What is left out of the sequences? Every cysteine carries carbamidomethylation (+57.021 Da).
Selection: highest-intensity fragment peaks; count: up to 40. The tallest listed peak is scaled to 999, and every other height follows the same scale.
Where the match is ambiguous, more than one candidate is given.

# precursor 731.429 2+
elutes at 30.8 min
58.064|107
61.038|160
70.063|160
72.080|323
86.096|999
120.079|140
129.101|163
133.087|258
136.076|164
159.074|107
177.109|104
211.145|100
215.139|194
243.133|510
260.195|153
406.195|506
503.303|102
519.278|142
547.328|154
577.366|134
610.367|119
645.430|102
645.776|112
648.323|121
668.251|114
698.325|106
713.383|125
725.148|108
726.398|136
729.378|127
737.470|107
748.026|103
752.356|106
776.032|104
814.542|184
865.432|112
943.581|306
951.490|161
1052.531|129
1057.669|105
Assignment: LEYLEGIASLILK 90%
Modifications: none
Calculated monoisotopic mass: 1460.8490 Da
Intensity explained: 50%
Bond coverage: 5 of 12
Protein match: Dynein axonemal heavy chain 17 (DNAH17, A0A9L0S2Z6)
Organism: Equus caballus
Precursor neutral mass: 1460.843 Da
Assigned peaks:
- y2 +LK, 260.195
- y8, 814.542
- y9 +E, 943.581
- y11^2+ +YL, 610.367
- b2 +LE, 243.133
- b3 +Y, 406.195
- b4 +L, 519.278
- b5 +E, 648.323
- y1-H2O, 129.101
- a2, 215.139
- internal AS, 159.074
- L/I immonium, 86.096
- Y immonium, 136.076

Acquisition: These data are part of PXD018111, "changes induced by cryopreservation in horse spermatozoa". Species of origin: Equus caballus. The study examines how cryopreservation changes the proteome of stallion spermatozoa. It uses a split-sample design: each ejaculate was divided into a fresh aliquot and a frozen-thawed aliquot. Samples were pooled per stallion before LC-MS/MS proteomics. The sample: material: spermatozoa; method: UHPLC-Q-TOF MS/MS, positive mode. Enzymatic digestion was performed using trypsin. Frag. method: CID.